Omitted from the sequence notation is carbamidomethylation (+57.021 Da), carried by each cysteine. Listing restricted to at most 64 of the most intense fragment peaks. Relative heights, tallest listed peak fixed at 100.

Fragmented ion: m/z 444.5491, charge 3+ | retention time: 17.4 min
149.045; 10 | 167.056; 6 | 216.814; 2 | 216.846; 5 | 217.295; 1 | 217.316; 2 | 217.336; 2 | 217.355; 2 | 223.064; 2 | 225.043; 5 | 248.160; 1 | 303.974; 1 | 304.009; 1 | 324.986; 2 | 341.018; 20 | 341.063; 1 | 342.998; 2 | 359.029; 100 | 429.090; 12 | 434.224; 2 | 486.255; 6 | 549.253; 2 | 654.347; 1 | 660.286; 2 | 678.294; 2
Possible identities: {"EEAKPDLDADTK": "80%"}
Precursor neutral mass: 1330.625 Da
Peak identities:
149.045; 10 (?) | 167.056; 6 (?) | 216.814; 2 (?) | 216.846; 5 (?) | 217.295; 1 (?) | 217.316; 2 (?) | 217.336; 2 (?) | 217.355; 2 (?) | 223.064; 2 (?) | 225.043; 5 (?) | 248.160; 1 (y2+) | 303.974; 1 (?) | 304.009; 1 (?) | 324.986; 2 (?) | 341.018; 20 (?) | 341.063; 1 (?) | 342.998; 2 (?) | 359.029; 100 (?) | 429.090; 12 (?) | 434.224; 2 (y4+) | 486.255; 6 (?) | 549.253; 2 (y5+) | 654.347; 1 (?) | 660.286; 2 (?) | 678.294; 2 (?)

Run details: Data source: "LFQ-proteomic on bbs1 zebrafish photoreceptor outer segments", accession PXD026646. The analysed material came from Danio rerio. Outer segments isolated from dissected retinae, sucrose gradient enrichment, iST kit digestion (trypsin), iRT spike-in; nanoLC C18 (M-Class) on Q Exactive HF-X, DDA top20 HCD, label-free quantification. Experimental condition: material: photoreceptor outer segments (retina); genotype: wild type sibling; time: adult, 5 months; extract: sucrose gradient enriched outer segments. Protease used: trypsin. Fragmented using HCD.